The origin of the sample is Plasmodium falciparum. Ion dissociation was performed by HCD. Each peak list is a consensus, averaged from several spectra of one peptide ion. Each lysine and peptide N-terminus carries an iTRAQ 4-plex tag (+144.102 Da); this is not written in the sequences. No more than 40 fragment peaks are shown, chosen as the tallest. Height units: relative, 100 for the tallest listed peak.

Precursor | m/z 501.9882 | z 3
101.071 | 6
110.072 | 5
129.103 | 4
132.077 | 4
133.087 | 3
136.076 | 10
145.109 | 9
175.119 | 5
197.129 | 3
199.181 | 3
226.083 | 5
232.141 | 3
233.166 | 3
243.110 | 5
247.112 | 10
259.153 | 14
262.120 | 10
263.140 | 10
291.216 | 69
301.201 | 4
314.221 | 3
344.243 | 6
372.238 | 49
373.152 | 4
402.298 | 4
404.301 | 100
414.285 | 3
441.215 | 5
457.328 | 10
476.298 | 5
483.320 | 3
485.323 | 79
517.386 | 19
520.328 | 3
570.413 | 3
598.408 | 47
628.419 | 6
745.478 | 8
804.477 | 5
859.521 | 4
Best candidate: NIIIFNQILK (confident, 99%)
PTMs: only the fixed ones
Formula: C66[13C]6H122N16[15N]2O16
Matched intensity: 81%
Cleavages seen: 9 of 9
Annotated peaks: 404.301: y2+; 485.323: b3+; 291.216: y1+; 372.238: b2+; 598.408: b4+; 517.386: y3+; 259.153: b1+; 262.120: internal-FN; 457.328: a3+; 145.109: tag ion; 745.478: b5+; 628.419: y4-NH3+; 344.243: a2+; 101.071: imm(Q); 243.110: internal-NQ; 859.521: b6+; 570.413: a4+